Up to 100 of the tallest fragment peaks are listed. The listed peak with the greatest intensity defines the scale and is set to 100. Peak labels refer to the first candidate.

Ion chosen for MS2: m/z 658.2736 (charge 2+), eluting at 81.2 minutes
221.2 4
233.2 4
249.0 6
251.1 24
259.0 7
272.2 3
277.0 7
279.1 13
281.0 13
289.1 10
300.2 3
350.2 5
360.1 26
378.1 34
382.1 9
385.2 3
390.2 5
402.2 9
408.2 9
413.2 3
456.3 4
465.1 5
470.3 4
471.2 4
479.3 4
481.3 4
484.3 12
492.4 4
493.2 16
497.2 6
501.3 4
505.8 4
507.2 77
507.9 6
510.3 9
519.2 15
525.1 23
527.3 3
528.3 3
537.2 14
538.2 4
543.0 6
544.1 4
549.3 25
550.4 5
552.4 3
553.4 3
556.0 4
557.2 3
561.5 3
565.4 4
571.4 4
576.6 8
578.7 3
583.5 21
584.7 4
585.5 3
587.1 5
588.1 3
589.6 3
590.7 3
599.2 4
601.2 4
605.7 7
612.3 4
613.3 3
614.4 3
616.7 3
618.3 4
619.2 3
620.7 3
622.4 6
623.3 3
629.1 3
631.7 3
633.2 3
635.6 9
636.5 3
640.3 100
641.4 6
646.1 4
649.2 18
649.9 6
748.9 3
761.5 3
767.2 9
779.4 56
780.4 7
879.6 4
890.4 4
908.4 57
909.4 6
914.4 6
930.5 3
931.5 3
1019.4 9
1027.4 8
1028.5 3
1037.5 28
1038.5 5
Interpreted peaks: 289.1: y2, 402.2: y3, 549.3: y4, 779.4: y6, 908.4: y7, 1037.5: y8, 279.1: b2, 408.2: b3, 537.2: b4, 767.2: b6, 914.4: b7, 1027.4: b8, 272.2: y2-17, 385.2: y3-17, 890.4: y7-18, 1019.4: y8-18, 510.3: y8-18^2+, 251.1: a2, 519.2: b4-18 or y8^2+, 649.2: parent-18^2+, 538.2: b4 13C, 550.4: y4 13C, 780.4: y6 13C, 909.4: y7 13C, 1028.5: b8 13C, 1038.5: y8 13C
Call: DYEEN(deam)DFLNR
Assignment confidence: strong
Other contenders: nothing close
Chemical formula: C56H78N14O23
Error: -2.9 ppm
Explained intensity: 38%
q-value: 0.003
Order not fixed by the main ion series: D1-Y2, N5-D6, N9-R10

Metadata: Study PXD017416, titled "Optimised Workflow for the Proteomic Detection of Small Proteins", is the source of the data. Recorded for this sample: organism: Bacillus subtilis; strain: 168 trp+; material: cells; extract: Arg-C digest; method: LTQ Orbitrap Elite, CID. MS2 fragmentation method: CID. Low-resolution MS/MS; allow 0.5 m/z on fragment masses.